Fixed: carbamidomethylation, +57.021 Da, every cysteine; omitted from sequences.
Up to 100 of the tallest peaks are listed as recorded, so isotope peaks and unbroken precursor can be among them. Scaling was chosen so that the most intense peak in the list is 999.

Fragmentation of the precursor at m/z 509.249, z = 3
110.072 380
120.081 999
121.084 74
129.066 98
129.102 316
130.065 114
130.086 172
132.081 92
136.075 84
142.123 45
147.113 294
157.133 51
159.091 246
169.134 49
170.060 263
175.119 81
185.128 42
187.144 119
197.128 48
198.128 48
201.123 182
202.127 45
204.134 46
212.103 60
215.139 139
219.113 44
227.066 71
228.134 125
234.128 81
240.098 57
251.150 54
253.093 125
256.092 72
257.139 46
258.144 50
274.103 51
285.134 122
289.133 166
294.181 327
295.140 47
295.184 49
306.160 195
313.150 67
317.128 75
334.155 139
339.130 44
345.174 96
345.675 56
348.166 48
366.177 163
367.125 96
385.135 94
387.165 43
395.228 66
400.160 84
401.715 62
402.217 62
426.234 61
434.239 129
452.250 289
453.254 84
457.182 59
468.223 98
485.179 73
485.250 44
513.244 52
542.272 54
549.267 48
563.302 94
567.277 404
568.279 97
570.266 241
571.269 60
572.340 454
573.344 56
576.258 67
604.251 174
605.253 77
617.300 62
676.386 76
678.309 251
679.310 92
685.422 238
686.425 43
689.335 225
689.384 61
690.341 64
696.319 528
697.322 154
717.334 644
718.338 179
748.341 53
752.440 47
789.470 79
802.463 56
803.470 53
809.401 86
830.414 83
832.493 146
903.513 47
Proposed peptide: IDHFGFLEDGTFK
Probability correct: 99%
Formula: C72H100N16O21; Share of listed intensity explained: 58%; Observed mass: 1524.725 Da
Marked peaks:
120.081 F immonium
717.334 b6
696.319 y6
567.277 y5
110.072 H immonium
294.181 y2
129.102 y1-H2O
147.113 y1
452.250 y4
678.309 y6-H2O
570.266 b5
689.335 a6
201.123 a2
718.338 b6 13C
130.086 y1-NH3
366.177 b3
697.322 y6 13C
434.239 y4-H2O
253.093 int(DH)
285.134 int(HF)
568.279 y5 13C
679.310 y6-H2O 13C
809.401 y7
453.254 y4 13C
400.160 int(DHF)
830.414 b7
121.084 F immonium 13C
256.092 int(DGT-H2O)
395.228 y3
690.341 a6 13C
571.269 b5 13C
457.182 int(DHFG)
542.272 a5
513.244 b4
274.103 int(DGT)
295.184 y2 13C
348.166 b3-H2O
549.267 y5-H2O
257.139 int(HF-CO)
202.127 a2 13C
485.250 a4

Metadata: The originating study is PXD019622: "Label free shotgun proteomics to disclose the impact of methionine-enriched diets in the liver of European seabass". This one is from Dicentrarchus labrax. Liver protein extracted in urea/thiourea/CHAPS, 2-D cleanup, SP3 preparation, Trypsin/LysC digestion; nanoLC on 50 cm C18 EASY-Spray column coupled to Q Exactive, positive DDA top-10 HCD; TOP3 precursor-intensity label-free quantification. Conditions of this sample: material: liver; time: 85 days of feeding. Protein cleavage by trypsin. Instrument: Q Exactive.